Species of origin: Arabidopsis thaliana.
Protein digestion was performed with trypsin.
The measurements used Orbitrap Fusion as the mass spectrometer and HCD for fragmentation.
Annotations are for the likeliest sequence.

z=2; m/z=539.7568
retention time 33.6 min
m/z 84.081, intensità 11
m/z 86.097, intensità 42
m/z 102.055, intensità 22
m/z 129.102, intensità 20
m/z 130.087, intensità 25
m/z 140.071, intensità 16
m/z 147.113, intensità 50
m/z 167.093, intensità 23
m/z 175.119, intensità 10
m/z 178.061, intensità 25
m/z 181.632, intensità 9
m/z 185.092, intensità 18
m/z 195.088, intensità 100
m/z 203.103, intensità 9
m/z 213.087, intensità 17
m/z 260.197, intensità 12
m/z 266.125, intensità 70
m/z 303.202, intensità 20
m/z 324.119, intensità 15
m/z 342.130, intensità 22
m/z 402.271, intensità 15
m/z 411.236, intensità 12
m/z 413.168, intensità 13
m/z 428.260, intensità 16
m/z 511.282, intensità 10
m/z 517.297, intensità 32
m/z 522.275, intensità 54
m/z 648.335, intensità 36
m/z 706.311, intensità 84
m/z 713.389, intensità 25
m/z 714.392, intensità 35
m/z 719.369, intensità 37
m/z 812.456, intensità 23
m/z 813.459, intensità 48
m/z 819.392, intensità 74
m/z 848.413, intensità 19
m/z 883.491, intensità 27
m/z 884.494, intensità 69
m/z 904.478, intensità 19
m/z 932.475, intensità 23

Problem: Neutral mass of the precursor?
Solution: (m/z − 1.00728) × 2 = 1077.499 Da.

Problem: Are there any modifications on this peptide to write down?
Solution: No, nothing to report.

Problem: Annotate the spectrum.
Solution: {"147.11": "y1", "719.37": "y7", "648.34": "y6", "517.30": "y5", "130.09": "y1-NH3", "342.13": "b3-H2O", "102.06": "a1", "303.20": "y3", "129.10": "y1-H2O", "848.41": "y8", "213.09": "b2-H2O", "402.27": "y4", "413.17": "b4-H2O", "84.08": "imm(K-NH3)", "203.10": "a2"}

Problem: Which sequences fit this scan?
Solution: ETEAMDVGVK
Confidence: secure

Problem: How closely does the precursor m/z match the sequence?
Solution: We calculate m/z 539.7579, so the error is -2.0 ppm.

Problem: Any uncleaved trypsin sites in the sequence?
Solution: The peptide contains none.

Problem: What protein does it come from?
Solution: WIT1/2 N-terminal helical bundle domain-containing protein (AXX17_At2g28560, A0A178VW20), residues 1255 to 1264; it is shared, with other genes numbering 4.